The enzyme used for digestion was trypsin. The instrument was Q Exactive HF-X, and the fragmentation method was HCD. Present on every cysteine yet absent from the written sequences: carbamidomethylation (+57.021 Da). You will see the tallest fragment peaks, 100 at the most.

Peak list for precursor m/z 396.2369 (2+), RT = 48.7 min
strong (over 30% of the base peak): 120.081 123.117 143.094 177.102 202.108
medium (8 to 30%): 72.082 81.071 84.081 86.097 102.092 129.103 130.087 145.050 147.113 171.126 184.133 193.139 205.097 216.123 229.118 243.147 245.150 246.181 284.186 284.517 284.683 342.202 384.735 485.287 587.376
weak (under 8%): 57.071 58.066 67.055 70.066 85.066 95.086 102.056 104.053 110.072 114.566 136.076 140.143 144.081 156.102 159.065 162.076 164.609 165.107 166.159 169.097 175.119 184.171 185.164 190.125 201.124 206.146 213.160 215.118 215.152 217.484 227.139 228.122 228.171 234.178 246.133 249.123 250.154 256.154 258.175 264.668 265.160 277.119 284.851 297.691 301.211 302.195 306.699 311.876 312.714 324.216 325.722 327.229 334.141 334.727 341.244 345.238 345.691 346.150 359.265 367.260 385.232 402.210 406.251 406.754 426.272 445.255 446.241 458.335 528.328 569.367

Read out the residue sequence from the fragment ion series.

Precursor neutral mass is 790.459 Da (m/z 396.2369, charge state 2+).

y fragments, read from the C-terminus, starting with one water and one proton (19.018):
y1 147.113: +128.095 = K
y2 246.181: +99.068 = V
y3 359.265: +113.084 = L/I
y4 458.335: +99.070 = V
y5 587.376: +129.041 = E
End of the y ladder to MH+: 204.09 = a mass that would fit F + G

Start at 1.007 (a proton) and follow the b series from the N-terminus:
b2 205.097: +204.090 = a mass that would fit F + G
b3 334.141: +129.044 = E

These steps get as far as [gap 204.090]EVLVK, leaving the gaps open. L = Leu or Ile.

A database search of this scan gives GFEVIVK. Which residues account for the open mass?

204.090: GF, 204.090 by calculation
The peptide's calculated mass is 790.459 Da.

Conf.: confident
Labelled peaks:
147.11: y(1) +K
246.18: y(2) +V
359.27: y(3) +I
458.34: y(4) +V
587.38: y(5) +E
205.10: b(2) +GF
334.14: b(3) +E
129.10: y(1)-H2O
130.09: y(1)-NH3
228.17: y(2)-H2O
569.37: y(5)-H2O
177.10: a(2)
342.20: int EVI
72.08: imm(V)
84.08: imm(K-NH3)
86.10: imm(L/I)
102.06: imm(E)
120.08: imm(F)